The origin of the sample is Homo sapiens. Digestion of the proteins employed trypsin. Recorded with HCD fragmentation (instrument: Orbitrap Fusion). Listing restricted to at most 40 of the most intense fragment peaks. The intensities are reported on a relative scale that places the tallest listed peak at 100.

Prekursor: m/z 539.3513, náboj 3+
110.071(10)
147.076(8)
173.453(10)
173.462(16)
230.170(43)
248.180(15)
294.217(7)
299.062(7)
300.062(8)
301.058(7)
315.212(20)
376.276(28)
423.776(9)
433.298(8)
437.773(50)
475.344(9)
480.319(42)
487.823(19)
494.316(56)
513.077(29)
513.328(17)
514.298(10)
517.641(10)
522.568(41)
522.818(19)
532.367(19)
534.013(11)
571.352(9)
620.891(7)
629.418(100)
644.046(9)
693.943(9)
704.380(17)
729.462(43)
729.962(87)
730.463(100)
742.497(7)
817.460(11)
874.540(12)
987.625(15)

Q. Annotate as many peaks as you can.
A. 376.276 y1 +K(+229.16); 475.344 y2 +V; 532.367 y3 +G; 629.418 y4 +P; 315.212 y4++; 742.497 y5 +L; 874.540 b4; 437.773 b4++; 987.625 b5 +L; 494.316 b5++; 571.352 b7++ +PG; 620.891 b8++ +V; 230.170 tag ion

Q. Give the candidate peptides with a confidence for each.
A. (+229.16)-EK(+229.16)ASLPGVK(+229.16) [almost certain]

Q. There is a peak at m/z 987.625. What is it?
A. Assignment for m/z 987.625: b5, i.e. the first 5 residues (EKASL), charge 1+.

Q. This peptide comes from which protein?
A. Elongation factor 1-beta (EEF1B2, P24534), residues 65 to 73.

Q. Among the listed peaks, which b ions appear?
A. b4, b5, b7 and b8.

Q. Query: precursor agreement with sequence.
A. The theoretical value, m/z 539.3499, yields a relative error of +2.7 ppm.